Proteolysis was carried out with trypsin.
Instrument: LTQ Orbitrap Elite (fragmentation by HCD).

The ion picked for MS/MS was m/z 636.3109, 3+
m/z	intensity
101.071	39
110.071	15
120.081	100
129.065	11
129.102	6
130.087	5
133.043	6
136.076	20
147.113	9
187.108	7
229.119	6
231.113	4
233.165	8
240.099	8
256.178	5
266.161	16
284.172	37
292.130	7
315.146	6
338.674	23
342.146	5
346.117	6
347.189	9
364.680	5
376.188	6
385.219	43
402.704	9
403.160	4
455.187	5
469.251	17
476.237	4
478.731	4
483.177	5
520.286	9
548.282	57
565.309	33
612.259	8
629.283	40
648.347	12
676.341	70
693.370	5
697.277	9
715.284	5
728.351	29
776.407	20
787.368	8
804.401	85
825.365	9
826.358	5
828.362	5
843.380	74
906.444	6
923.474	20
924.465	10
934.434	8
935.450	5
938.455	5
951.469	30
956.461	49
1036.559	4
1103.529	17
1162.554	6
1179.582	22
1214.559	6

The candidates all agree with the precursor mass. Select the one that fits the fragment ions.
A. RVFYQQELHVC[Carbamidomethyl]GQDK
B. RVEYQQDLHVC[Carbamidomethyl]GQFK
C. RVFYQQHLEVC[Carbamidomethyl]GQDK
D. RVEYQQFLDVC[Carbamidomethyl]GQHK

Answer: D
b and y ions matched to peaks: 7 for A, 9 for B, 2 for C and 21 for D.

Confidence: confident
Interpreted peaks: 101.071 -> immonium Q, 110.071 -> immonium H, 120.081 -> b2-NH3²⁺, 129.102 -> y1-H2O, 130.087 -> y1-NH3, 133.043 -> immonium C(cam), 136.076 -> immonium Y, 147.113 -> y1, 229.119 -> internal-VE, 256.178 -> b2, 266.161 -> y2-H2O, 284.172 -> y2, 292.130 -> internal-YQ, 315.146 -> y5²⁺, 338.674 -> b5²⁺, 346.117 -> internal-C[Carbamidomethyl]GQ, 364.680 -> y6²⁺, 376.188 -> internal-FLD, 385.219 -> b3, 402.704 -> b6²⁺, 469.251 -> y4, 476.237 -> b7²⁺, 478.731 -> y8²⁺, 483.177 -> internal-C[Carbamidomethyl]GQH, 520.286 -> a4, 548.282 -> b4, 612.259 -> y5-NH3, 629.283 -> y5, 648.347 -> a5, 676.341 -> b5, 728.351 -> y6, 776.407 -> a6, 787.368 -> b6-NH3, 804.401 -> b6, 825.365 -> y7-H2O, 826.358 -> y7-NH3, 843.380 -> y7, 923.474 -> a7, 934.434 -> b7-NH3, 938.455 -> y8-H2O, 951.469 -> b7, 956.461 -> y8, 1103.529 -> y9, 1162.554 -> b9-NH3, 1179.582 -> b9, 1214.559 -> y10-NH3